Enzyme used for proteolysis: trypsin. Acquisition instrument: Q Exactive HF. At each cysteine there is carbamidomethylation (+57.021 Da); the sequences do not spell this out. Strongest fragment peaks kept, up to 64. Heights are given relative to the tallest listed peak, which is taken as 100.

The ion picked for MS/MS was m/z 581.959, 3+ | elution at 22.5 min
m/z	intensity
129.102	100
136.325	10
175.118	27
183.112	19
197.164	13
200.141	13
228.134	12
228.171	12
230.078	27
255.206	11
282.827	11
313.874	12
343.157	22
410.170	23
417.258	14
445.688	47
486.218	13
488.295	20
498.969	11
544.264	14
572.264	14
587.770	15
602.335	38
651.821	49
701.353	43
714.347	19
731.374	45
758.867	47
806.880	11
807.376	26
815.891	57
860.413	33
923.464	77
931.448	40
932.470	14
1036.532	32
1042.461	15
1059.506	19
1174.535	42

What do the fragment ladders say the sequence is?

Precursor at m/z 581.959 and 3+, hence neutral mass 1742.855 Da.

y series, read from the C-terminus, starting from water plus a proton (19.018):
y1 175.118: +156.100 = R
y3 417.258: +242.140 = possibly E + L/I, or K + N
y4 488.295: +71.037 = A
y5 602.335: +114.040 = N
y6 731.374: +129.039 = E
y7 860.413: +129.039 = E
y8 931.448: +71.035 = A
y9 1059.506: +128.058 = Q
y10 1174.535: +115.029 = D
Beyond the last y ion, up to the whole peptide (MH+): 569.33 = an unread stretch

Reading the b ions from the N-terminus, with a proton (1.007) as the start:
b2 228.134: +227.127 = possibly A + R, or L/I + N, or Q + V
b3 343.157: +115.023 = D

From b 343.157, y 1174.535 and the neutral mass: 227.18 = possibly K + V

These steps get as far as {227.127}D{227.18}DQAEENA{242.140}R, leaving the gaps open.

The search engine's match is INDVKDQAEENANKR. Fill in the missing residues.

Gap 227.127 -> IN (227.127)
Gap 227.18 -> VK (227.163)
Gap 242.140 -> NK (242.138)
Total: 1742.855 Da calculated, 1742.855 Da from the precursor.

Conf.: almost certain, 99%
Fragment annotation:
mz,ion
175.118,y1
417.258,y3
488.295,y4
602.335,y5
731.374,y6
860.413,y7
931.448,y8
1059.506,y9
1174.535,y10
587.770,y10 2+
651.821,y11 2+
701.353,y12 2+
758.867,y13 2+
815.891,y14 2+
544.264,y14 3+
228.134,b2
343.157,b3
714.347,y6-NH3
806.880,y14-H2O 2+
807.376,y14-NH3 2+
200.141,a2
228.171,int. VK
230.078,int. ND